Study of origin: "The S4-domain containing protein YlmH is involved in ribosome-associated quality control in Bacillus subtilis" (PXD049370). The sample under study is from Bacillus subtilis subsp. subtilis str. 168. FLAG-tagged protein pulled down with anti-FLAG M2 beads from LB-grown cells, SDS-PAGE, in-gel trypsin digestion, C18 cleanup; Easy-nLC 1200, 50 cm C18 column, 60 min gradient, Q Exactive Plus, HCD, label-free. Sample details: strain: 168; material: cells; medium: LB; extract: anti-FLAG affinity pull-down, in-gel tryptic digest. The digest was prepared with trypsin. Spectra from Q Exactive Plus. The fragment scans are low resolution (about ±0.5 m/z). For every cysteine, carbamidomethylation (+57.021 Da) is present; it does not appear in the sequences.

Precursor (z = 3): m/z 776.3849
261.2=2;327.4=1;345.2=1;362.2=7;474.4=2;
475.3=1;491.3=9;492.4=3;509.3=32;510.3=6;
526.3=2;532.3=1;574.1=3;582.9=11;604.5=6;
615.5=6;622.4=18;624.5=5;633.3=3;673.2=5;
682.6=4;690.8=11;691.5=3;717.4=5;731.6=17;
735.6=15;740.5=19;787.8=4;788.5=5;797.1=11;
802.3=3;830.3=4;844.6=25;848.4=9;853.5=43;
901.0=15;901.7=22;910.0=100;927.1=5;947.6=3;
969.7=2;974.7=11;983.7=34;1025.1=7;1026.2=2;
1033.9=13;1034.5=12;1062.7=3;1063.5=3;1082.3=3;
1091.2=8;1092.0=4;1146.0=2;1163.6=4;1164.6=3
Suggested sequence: M[Oxidation]LHQFEM[Oxidation]NTTDVLLLFTNK
Reliability: 99%
Monoisotopic mass: 2326.1337 Da | Error: -0.4 ppm | Cleavages seen: 11 of 18 | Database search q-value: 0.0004 | Species: Bacillus subtilis | Residues the ladder does not order: M1-Q4, M7-T9, T17-K19
Fragment annotation:
y3: 362.2
y4: 509.3
y5: 622.4
y6: 735.6
y7: 848.4
y8: 947.6
y9: 1062.7
y10: 1163.6
y15++: 901.7
b4: 526.3
b5: 673.2
b6: 802.3
b11++: 690.8
b12++: 740.5
b13++: 797.1
b14++: 853.5
b15++: 910.0
b16++: 983.7
y4-H2O: 491.3
y5-H2O: 604.5
y6-H2O: 717.4
b12-H2O++: 731.6
b14-H2O++: 844.6
b15-H2O++: 901.0
b16-H2O++: 974.7
b17++ or y17++: 1033.9
y4-H2O M+1: 492.4
y4 M+1: 510.3